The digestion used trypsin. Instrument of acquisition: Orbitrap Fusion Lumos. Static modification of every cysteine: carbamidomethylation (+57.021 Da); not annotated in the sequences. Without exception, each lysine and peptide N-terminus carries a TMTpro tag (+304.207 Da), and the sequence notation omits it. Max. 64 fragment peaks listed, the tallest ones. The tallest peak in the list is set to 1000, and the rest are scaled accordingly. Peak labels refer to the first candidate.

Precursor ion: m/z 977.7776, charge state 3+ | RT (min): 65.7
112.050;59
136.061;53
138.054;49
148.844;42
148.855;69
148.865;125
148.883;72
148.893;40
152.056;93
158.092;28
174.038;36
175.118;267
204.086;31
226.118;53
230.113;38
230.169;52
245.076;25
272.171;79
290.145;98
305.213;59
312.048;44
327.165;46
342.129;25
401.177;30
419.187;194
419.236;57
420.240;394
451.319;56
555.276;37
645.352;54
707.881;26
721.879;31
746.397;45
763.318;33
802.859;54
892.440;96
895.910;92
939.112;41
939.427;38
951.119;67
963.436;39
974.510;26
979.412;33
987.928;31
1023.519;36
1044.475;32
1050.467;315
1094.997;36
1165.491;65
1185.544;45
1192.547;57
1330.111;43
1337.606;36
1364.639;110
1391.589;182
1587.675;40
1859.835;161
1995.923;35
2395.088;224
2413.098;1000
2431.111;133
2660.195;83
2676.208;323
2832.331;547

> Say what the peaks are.
420.24 = b1, 1050.47 = y9, 175.12 = y1, 419.19 = y3, 1391.59 = y12, 1859.84 = y17-H3PO4, 290.15 = y2, 892.44 = b14-H3PO4²⁺, 895.91 = y16²⁺, 1165.49 = y10, 305.21 = whole tag, 645.35 = b3, 802.86 = y14²⁺, 327.17 = PQT internal, 746.40 = b4, 1330.11 = b22-H3PO4²⁺, 1587.68 = y14-NH3, 963.44 = y8, 555.28 = PQTLD internal, 1095.00 = y20-H3PO4²⁺, 763.32 = y6, 979.41 = y17²⁺, 1044.48 = y19-H3PO4²⁺, 987.93 = y18-H3PO4²⁺, 721.88 = b11-H3PO4²⁺, 401.18 = y3-H2O, 158.09 = y1-NH3, 974.51 = b6, 342.13 = PED internal

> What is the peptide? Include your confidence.
#1 DPQTLDS[Phospho]SVGRPEDSSLTQDEDR, probability 98%

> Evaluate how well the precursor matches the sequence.
Taking 977.7774 as the calculated m/z, the error equals +0.2 ppm.

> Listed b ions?
b1, b3, b4 and b6.

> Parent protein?
Macrophage colony-stimulating factor 1 (Csf1, P07141), residues 524 to 546.

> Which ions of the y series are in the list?
y1, y2, y3, y6, y8, y9, y10, y12, y14, y16 and y17.